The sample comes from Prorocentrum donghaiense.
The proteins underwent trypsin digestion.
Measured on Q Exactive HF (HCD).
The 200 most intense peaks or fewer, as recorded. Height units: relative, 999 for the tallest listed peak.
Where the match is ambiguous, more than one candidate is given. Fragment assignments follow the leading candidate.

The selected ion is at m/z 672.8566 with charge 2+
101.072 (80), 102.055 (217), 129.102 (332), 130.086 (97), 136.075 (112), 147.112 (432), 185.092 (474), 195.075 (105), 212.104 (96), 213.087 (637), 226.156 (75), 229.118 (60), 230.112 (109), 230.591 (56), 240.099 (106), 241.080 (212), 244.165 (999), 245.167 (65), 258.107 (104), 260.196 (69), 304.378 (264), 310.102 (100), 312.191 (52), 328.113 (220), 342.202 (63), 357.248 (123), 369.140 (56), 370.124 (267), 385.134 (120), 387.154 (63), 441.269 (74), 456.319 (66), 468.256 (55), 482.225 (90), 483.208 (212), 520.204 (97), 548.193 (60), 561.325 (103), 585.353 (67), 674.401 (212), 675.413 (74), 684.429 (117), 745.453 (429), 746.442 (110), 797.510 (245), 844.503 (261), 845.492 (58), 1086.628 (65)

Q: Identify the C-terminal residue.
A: K, that is, lysine.

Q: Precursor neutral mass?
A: 1343.699 Da, which is the difference m/z − 1.00728 multiplied by 2.

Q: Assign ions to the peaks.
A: 147.112 y_1; 244.165 y_2; 357.248 y_3; 456.319 y_4; 585.353 y_5; 684.429 y_6; 797.510 y_7; 213.087 b_2; 328.113 b_3; 385.134 b_4; 548.193 b_5; 129.102 y_1-H2O; 130.086 y_1-NH3; 226.156 y_2-H2O; 195.075 b_2-H2O; 310.102 b_3-H2O; 185.092 a_2; 520.204 a_5; 229.118 internal VE; 342.202 internal LVE; 441.269 internal LVEV; 102.055 immonium E; 136.075 immonium Y; 245.167 y_2 isotope

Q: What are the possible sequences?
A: {"DPDGYLVEVLPK": "almost certain"}

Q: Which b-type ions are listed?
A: b2, b3, b4 and b5.

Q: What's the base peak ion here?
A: m/z 244.165 is assigned as y_2, that is, the last 2 residues (PK), charge 1+.